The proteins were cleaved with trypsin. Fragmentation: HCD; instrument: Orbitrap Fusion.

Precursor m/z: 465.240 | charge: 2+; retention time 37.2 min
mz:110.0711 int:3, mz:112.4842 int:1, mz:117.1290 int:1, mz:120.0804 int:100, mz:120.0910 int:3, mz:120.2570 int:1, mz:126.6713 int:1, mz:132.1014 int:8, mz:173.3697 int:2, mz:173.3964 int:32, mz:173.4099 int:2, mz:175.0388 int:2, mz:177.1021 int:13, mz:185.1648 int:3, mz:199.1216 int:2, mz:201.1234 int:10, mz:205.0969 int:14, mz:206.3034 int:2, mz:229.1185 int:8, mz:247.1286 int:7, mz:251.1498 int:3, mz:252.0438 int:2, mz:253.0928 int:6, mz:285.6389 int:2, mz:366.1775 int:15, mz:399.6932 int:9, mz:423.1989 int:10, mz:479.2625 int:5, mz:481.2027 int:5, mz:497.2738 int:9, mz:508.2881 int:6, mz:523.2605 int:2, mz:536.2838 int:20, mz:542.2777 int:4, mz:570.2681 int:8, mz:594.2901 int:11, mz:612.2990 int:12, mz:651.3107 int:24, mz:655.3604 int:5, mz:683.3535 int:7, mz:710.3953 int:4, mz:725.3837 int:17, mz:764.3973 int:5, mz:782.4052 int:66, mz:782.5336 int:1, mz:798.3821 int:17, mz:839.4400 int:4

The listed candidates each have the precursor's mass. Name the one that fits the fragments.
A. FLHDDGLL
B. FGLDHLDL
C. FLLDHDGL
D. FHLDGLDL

Option B. Compare the matched b and y ions: 4 for A, 12 for B, 4 for C and 8 for D.

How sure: high
Fragment ions: 110.0711 immonium H; 120.0804 immonium F; 132.1014 y1; 177.1021 a2; 205.0969 b2; 229.1185 y2-H2O; 247.1286 y2; 251.1498 internal-HL; 253.0928 internal-DH; 285.6389 b5++; 366.1775 internal-LDH; 399.6932 b7++; 423.1989 internal-GLDH; 479.2625 y4-H2O; 481.2027 internal-DHLD; 497.2738 y4; 570.2681 b5; 594.2901 y5-H2O; 612.2990 y5; 655.3604 a6; 683.3535 b6; 725.3837 y6; 764.3973 y7-H2O; 782.4052 y7; 798.3821 b7